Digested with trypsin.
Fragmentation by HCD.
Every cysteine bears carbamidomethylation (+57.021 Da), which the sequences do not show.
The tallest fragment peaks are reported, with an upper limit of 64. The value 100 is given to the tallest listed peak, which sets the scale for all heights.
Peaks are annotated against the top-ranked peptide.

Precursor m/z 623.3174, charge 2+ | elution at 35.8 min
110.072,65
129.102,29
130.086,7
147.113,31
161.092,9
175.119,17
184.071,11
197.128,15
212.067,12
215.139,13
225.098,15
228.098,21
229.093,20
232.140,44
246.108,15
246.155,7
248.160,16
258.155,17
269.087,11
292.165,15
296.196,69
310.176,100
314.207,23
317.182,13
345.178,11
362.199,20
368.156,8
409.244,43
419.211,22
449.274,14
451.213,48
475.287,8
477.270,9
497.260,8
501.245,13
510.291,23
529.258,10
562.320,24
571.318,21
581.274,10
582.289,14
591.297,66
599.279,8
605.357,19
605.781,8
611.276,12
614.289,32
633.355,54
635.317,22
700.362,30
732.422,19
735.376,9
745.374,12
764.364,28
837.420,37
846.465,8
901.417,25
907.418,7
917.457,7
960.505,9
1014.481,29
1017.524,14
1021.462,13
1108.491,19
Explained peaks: 147.11: y1 | 248.16: y2 | 362.20: y3 | 475.29: y4 | 562.32: y5 | 633.36: y6 | 317.18: y6^2 | 732.42: y7 | 846.47: y8 | 960.51: y9 | 1017.52: y10 | 229.09: b2 | 129.10: y1-18 | 130.09: y1-17 | 345.18: y3-17 | 212.07: b2-17 | 269.09: b3-17
Leading candidate: NNGNNVASLNTK [very likely, 90%]
Molecular formula: C49H84N18O20 | Calculated mass: 1244.6109 Da | Precursor error: +7.5 ppm | Matched intensity: 22% | Measured neutral mass: 1244.620 Da